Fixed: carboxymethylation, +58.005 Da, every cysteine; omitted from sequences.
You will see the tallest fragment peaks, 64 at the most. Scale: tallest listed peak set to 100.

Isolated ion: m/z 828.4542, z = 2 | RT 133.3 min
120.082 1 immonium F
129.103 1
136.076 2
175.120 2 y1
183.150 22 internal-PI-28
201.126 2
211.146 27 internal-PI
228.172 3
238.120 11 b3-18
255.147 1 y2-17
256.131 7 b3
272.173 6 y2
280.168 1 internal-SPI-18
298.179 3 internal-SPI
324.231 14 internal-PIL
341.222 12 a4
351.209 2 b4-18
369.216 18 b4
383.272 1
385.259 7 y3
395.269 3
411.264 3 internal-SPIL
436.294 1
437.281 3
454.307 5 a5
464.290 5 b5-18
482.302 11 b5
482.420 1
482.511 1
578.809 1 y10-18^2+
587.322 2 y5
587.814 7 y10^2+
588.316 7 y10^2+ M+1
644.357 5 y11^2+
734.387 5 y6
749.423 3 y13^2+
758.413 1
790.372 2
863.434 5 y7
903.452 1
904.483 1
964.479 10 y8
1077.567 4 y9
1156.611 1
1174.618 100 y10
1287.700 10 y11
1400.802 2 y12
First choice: ASPILPITEFSDIPR
Estimated confidence: 99%
PTMs: none | Error: +0.5 ppm | Measured neutral mass: 1654.894 Da | Specificity: one end was not made by the enzyme | Stretches of unproven order: A1-S2, S11-D12

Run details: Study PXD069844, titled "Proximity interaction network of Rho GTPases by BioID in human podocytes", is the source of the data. The sample was sourced from Homo sapiens. Protease for the digest: trypsin. For these measurements the instrument was Orbitrap Fusion.